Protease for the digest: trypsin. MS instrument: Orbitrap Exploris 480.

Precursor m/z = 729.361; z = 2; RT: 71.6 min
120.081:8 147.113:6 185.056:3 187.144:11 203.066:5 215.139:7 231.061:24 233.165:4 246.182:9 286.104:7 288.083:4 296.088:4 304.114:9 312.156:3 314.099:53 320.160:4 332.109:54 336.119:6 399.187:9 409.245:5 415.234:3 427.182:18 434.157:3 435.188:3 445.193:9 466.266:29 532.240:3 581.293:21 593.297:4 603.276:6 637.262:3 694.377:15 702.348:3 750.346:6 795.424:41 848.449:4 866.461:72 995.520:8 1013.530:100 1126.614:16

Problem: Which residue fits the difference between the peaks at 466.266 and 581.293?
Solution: The step is 115.027; aspartate (D) has residue mass 115.027 and matches it.

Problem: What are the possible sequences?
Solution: DDTLFATIDGYVK
Probability: 99%
Lower-ranked matches: none

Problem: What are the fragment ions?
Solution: 120.081: imm(F) | 147.113: y1 | 187.144: internal TL-28 | 203.066: a2 | 215.139: internal TL | 231.061: b2 | 246.182: y2 | 304.114: a3 | 314.099: b3-18 | 320.160: internal FAT | 332.109: b3 | 336.119: internal DGY | 409.245: y3 | 427.182: b4-18 | 435.188: internal DGYV | 445.193: b4 | 466.266: y4 | 581.293: y5 | 694.377: y6 | 795.424: y7 | 848.449: y8-18 | 866.461: y8 | 995.520: y9-18 | 1013.530: y9 | 1126.614: y10

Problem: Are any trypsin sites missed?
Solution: No site was missed.

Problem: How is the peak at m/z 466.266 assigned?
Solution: The peak at m/z 466.266 is the ion y4, which here means the last 4 residues (GYVK), charge 1+.